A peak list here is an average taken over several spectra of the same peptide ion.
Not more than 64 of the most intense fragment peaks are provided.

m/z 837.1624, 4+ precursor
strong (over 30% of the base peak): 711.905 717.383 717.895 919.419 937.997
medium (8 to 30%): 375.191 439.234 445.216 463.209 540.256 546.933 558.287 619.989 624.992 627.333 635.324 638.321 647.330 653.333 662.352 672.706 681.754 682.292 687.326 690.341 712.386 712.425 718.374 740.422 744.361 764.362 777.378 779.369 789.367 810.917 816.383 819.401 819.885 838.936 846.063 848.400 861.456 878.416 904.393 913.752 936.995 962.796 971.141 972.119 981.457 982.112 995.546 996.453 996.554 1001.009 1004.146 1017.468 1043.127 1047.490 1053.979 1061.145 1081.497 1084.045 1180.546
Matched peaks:
744.36 y7
904.39 y8 +C[+57.0215]
1017.47 y9 +L
1180.55 y10 +Y
819.40 y29++++
740.42 b7
712.43 a7
Assignment: ALNILQSTHMASQQITEEAVYLC[+57.0215]TGNPMPK (prob. 0.60)

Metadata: This sample is of Zea mays origin. Ions fragmented via CID.